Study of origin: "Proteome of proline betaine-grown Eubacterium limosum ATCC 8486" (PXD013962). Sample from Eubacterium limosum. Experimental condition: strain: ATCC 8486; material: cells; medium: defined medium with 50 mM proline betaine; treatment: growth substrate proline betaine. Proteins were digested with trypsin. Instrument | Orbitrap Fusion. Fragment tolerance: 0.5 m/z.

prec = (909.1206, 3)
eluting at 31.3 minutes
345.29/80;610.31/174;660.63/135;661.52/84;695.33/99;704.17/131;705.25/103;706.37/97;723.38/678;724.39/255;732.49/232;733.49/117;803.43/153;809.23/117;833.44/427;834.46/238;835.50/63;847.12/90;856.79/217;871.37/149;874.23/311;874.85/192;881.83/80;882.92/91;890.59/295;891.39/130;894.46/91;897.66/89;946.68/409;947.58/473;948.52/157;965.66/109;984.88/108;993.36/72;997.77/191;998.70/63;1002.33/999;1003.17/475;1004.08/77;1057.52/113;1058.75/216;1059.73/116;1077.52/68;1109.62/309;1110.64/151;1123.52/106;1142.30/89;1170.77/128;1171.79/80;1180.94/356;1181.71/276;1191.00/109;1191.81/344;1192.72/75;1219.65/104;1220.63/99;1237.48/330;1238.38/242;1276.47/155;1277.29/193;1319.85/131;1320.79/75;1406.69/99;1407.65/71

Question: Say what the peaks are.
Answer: 345.29 = y3+, 732.49 = y6+, 833.44 = y7+, 946.68 = y8+, 1109.62 = y9+, 1319.85 = y11+, 660.63 = y11++, 1002.33 = y17++, 1058.75 = y18++, 1123.52 = y19++, 1180.94 = y20++, 1237.48 = y21++, 610.31 = b5+, 723.38 = b6+, 1406.69 = b12+, 704.17 = b12++, 809.23 = b14++, 890.59 = b15++, 997.77 = b17++, 1077.52 = b18++, 1191.00 = b20++, 1219.65 = b21++, 1276.47 = b22++, 724.39 = b6+ isotope, 733.49 = y6+ isotope, 834.46 = y7+ isotope, 1110.64 = y9+ isotope, 1320.79 = y11+ isotope, 1407.65 = b12+ isotope

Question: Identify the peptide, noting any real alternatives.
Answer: DHIDEIPVDKDEPLYITC(cam)QVGLR
Probability correct: 0.99